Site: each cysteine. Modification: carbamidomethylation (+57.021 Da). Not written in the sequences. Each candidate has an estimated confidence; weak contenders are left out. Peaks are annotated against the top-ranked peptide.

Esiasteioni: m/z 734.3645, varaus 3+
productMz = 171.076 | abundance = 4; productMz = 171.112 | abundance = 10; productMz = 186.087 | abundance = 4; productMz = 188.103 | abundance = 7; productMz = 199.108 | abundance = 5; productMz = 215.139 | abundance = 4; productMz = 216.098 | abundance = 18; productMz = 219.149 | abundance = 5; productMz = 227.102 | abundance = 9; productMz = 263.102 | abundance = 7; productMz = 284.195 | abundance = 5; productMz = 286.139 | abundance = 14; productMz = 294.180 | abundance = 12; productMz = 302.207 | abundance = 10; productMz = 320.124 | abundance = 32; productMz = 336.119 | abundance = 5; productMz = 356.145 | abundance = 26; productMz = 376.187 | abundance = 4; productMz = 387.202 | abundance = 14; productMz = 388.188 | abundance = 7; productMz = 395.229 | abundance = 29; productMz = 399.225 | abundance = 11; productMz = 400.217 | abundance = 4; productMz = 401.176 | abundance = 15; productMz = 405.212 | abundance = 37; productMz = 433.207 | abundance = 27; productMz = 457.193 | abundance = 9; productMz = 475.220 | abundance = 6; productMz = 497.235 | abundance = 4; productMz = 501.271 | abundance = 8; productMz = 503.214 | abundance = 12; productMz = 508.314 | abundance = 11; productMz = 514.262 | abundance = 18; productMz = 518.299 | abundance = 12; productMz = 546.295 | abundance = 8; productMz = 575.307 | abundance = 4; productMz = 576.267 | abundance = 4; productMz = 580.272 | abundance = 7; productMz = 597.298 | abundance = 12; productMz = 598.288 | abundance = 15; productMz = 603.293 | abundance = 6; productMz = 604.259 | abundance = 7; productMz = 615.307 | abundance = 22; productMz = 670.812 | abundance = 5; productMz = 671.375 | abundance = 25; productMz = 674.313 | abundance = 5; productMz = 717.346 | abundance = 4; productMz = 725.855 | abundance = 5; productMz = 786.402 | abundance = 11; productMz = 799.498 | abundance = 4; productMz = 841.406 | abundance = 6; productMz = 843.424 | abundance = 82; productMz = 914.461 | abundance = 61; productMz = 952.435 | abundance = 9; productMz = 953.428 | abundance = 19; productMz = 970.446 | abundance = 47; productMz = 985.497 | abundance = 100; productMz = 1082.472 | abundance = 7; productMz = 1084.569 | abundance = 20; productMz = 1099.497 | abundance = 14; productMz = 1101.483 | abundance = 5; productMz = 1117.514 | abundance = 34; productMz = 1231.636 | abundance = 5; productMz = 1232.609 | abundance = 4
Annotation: 171.112 (internal VA), 186.087 (internal GQ), 188.103 (a2), 199.108 (internal TP), 215.139 (internal IT), 216.098 (b2), 227.102 (internal PE), 294.180 (y2), 336.119 (internal GDY), 356.145 (internal PEE), 376.187 (internal EFV), 395.229 (y3), 400.217 (internal TGQI), 401.176 (b4), 457.193 (internal TPEE), 497.235 (b5-NH3), 503.214 (internal PEEF), 508.314 (y4), 514.262 (b5), 597.298 (b6-H2O), 598.288 (b6-NH3), 615.307 (b6), 671.375 (y5), 786.402 (y6), 841.406 (b8), 843.424 (y7), 914.461 (y8), 952.435 (b9-H2O), 953.428 (b9-NH3), 970.446 (b9), 985.497 (y9), 1084.569 (y10), 1099.497 (b10-H2O), 1117.514 (b10), 1231.636 (y11)
Putative peptide: NTGQITPEEFVAAGDYLTFK
Assignment confidence: 0.99
Modifications: none
Molecular formula: C100H149N23O33
Calculated monoisotopic mass: 2200.0688 Da
Mass error: +1.3 ppm
Explained intensity: 71%
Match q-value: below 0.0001
Neutral mass: 2200.072 Da
Residues the ladder does not order: N1-T2, G3-Q4, P7-E8, F19-K20

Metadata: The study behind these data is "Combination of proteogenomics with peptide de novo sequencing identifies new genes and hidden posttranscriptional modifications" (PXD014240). Species: Sordaria macrospora. The enzyme used for digestion was trypsin.